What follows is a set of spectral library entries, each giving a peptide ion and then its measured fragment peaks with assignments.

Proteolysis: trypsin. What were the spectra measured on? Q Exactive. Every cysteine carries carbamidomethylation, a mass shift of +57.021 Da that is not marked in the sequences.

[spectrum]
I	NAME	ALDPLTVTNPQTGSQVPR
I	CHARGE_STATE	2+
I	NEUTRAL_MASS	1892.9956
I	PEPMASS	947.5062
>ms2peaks
157.133:0.04 [a2]; 175.119:0.05 [y1]; 183.149:0.11 [PL-CO internal]; 185.128:0.03 [b2]; 211.144:0.09 [PL internal]
254.114:0.03; 272.171:0.15 [y2]; 294.181:0.16 [PLT-H2O internal]; 300.156:0.05 [b3]; 312.192:0.10 [PLT internal]
326.171:0.03 [LDP internal]; 368.219:0.03; 371.240:0.03 [y3]; 383.239:0.05; 393.249:0.06
397.206:0.06 [b4]; 409.208:0.08; 411.258:0.04 [PLTV internal]; 482.296:0.04; 494.299:0.05
508.277:0.04; 586.331:0.03 [y5]; 611.340:0.04 [b6]; 643.353:0.07 [y6]; 661.404:0.05
666.428:0.03; 692.398:0.04 [b7-H2O]; 710.409:0.05 [b7]; 729.500:0.03; 744.400:0.09 [y7]
872.455:0.04 [y8]; 969.511:1.00 [y9]; 1083.554:0.32 [y10]; 1161.587:0.04; 1166.580:0.04
1184.602:0.76 [y11]; 1283.670:0.33 [y12]; 1384.718:0.31 [y13]; 1594.856:0.07 [y15]; 1892.858:0.05
Estimated confidence: 0.99

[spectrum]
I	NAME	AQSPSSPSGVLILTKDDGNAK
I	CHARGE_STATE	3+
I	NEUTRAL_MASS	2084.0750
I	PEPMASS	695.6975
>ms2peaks
157.097:0.21; 159.089:0.28; 166.050:0.23; 175.116:0.27; 185.092:0.24
199.180:0.20; 200.103:0.74 [b2]; 210.149:0.24; 227.175:0.25; 228.117:0.28
244.145:0.20; 254.113:0.34; 287.135:0.24 [b3]; 337.212:0.54; 341.172:0.40
354.238:0.63; 389.214:0.26 [y4]; 454.281:0.30; 485.283:0.69; 547.215:0.57
619.268:0.25 [y6]; 689.373:0.64; 747.364:0.25 [y7]; 776.405:1.00; 808.310:0.20
847.442:0.79; 848.404:0.59 [y8]; 918.479:0.60; 961.495:0.83 [y9]; 1074.580:0.62 [y10]
1078.509:0.26; 1165.542:0.70; 1187.662:0.74 [y11]; 1325.683:0.27; 1527.836:0.74 [y15]
1527.842:0.39; 1614.872:0.43 [y16]; 1701.903:0.32 [y17]; 1798.953:0.52 [y18]; 1885.982:0.41 [y19]
Estimated confidence: 0.99

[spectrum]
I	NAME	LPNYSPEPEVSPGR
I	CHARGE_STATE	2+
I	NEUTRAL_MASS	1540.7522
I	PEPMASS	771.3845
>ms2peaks
131.071:0.04; 136.076:0.04 [Y immonium]; 149.080:0.04; 167.083:0.03; 175.119:0.05 [y1]
183.149:0.07 [a2]; 184.108:0.03 [PN-CO internal]; 211.144:0.06 [b2]; 212.103:0.23 [PN internal]; 227.102:0.04 [PE internal]
244.165:0.02; 250.118:0.03 [NY-CO internal]; 278.113:0.04 [NY internal]; 307.176:0.03 [b3-H2O]; 312.167:0.02 [y3-NH3]
325.187:0.08 [b3]; 329.193:0.07 [y3]; 347.170:0.03; 375.166:0.13 [PNY internal]; 416.225:0.09 [y4]
417.177:0.03; 427.161:0.03; 434.203:0.02; 444.187:0.07; 460.255:0.09 [a4]
462.198:0.11 [PNYS internal]; 488.250:0.06 [b4]; 515.294:0.08 [y5]; 547.287:0.03 [a5]; 557.271:0.04 [b5-H2O]
575.283:0.07 [b5]; 741.389:0.44 [y7]; 870.433:0.04 [y8]; 967.485:1.00 [y9]; 1054.516:0.45 [y10]
1217.580:0.22 [y11]; 1331.623:0.19 [y12]; 1410.653:0.03 [y13-H2O]; 1428.674:0.11 [y13]; 1523.734:0.03
Estimated confidence: 0.99

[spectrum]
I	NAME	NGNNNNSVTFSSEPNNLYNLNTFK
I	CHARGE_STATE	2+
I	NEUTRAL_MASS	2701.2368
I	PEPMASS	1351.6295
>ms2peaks
229.093:0.07 [NN internal]; 294.181:0.07 [y2]; 395.229:0.10 [y3]; 400.158:0.07 [b4]; 497.173:0.06 [b5-NH3]
509.272:0.18 [y4]; 560.137:0.06; 577.163:0.07; 594.189:0.10; 611.216:0.10 [b6-NH3]
622.356:0.16 [y5]; 646.184:0.09; 663.210:0.14; 680.237:0.09; 681.222:0.12
698.248:0.10 [b7-NH3]; 736.399:0.37 [y6]; 745.249:0.08; 762.280:0.07; 763.265:0.11
779.302:0.13; 797.316:0.07 [b8-NH3]; 829.419:0.07; 863.323:0.09; 897.374:0.07 [b9-H2O]
899.462:0.39 [y7]; 1012.545:0.12 [y8]; 1126.593:0.11 [y9]; 1320.664:0.20 [y11-NH3]; 1337.685:1.00 [y11]
1448.711:0.07 [y12-H2O]; 1466.730:0.13 [y12]; 1553.760:0.22 [y13]; 1622.777:0.08 [y14-H2O]; 1640.792:0.49 [y14]
1787.856:0.24 [y15]; 1871.892:0.10 [y16-NH3]; 1888.909:0.46 [y16]; 1987.979:0.07 [y17]; 2075.012:0.07 [y18]
Estimated confidence: 0.99

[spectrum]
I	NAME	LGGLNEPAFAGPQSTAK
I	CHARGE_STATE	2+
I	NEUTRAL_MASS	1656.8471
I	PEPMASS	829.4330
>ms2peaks
120.081:0.04 [F immonium]; 129.102:0.09 [y1-H2O]; 130.086:0.05 [y1-NH3]; 136.076:0.05; 143.118:0.05 [a2]
169.097:0.04 [PA internal]; 171.113:0.07 [b2]; 175.119:0.05; 183.113:0.04; 200.139:0.04 [a3]
226.106:0.06; 228.135:0.20 [b3]; 244.093:0.10 [NE internal]; 293.217:0.07; 297.156:0.05
312.156:0.04; 313.224:0.11 [a4]; 341.218:0.04 [b4]; 342.177:0.05 [GGLN internal]; 357.177:0.05 [LNE internal]
406.229:0.05 [y4]; 410.239:0.09; 426.197:0.05; 438.235:0.06 [b5-NH3]; 454.193:0.06
471.221:0.06; 539.283:0.11; 584.306:0.06 [b6]; 631.342:0.15 [y6]; 688.363:0.30 [y7]
759.400:0.21 [y8]; 906.468:0.16 [y9]; 977.507:0.09 [y10]; 1056.551:0.05 [y11-H2O]; 1074.559:1.00 [y11]
1185.592:0.07 [y12-H2O]; 1203.600:0.08 [y12]; 1317.645:0.11 [y13]; 2138.865:0.06; 2155.894:0.04
Estimated confidence: 0.99